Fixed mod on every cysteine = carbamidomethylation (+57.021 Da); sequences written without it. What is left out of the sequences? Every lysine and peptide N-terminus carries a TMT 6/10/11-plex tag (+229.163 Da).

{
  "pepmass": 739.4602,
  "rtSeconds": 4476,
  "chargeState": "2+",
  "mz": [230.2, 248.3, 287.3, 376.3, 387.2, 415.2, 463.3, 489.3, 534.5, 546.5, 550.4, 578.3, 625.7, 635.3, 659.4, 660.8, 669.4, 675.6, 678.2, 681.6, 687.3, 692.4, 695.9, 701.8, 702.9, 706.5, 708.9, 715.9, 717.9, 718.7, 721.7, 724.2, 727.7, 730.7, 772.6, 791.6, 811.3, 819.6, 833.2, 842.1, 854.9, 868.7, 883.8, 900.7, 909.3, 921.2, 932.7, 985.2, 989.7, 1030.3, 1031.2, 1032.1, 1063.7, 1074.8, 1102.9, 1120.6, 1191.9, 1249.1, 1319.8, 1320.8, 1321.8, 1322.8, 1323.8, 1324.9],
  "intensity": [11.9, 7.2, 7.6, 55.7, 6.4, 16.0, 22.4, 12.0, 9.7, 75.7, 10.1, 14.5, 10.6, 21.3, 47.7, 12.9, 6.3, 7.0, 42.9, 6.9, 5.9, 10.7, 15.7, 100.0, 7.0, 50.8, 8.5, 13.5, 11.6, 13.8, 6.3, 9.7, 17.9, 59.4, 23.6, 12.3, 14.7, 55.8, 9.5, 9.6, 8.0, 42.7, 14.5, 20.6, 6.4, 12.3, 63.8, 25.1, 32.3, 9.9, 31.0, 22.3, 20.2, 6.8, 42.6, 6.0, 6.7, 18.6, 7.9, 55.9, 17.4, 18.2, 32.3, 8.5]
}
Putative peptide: GQYQLLGIK (99%)
Modified residues: only the fixed ones; Calculated monoisotopic mass: 1476.9070 Da; Intensity explained: 47%; Bonds covered: 8 of 8; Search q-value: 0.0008; Organism: Homo sapiens; Precursor neutral mass: 1476.906 Da; Cleavage: one end was not made by the enzyme; Order not shown by the fragments: none
Explained peaks: [(546.5, "y3"), (932.7, "b6"), (730.7, "prec-H2O(2+)"), (819.6, "b5"), (376.3, "y1"), (706.5, "b4"), (659.4, "y4"), (1102.9, "b8"), (989.7, "b7"), (772.6, "y5"), (900.7, "y6"), (1063.7, "y7"), (415.2, "b2"), (883.8, "y6-NH3"), (578.3, "b3"), (791.6, "a5"), (489.3, "y2"), (550.4, "a3"), (287.3, "b1"), (1074.8, "a8"), (1191.9, "y8")]

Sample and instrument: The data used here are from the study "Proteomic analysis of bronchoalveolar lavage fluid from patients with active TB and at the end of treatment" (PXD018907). Material from Homo sapiens was analysed. The sample: material: bronchoalveolar lavage fluid supernatant; mixed groups: active TB pretreatment and end of treatment in one TMT set; extract: albumin and IgG depleted, C18 StageTip fractionated peptides; fraction: fraction 8. Digestion enzyme: trypsin. Tandem mass spectra were obtained on Orbitrap Fusion Lumos by means of CID fragmentation. MS2 resolution: low (0.5 m/z tolerance).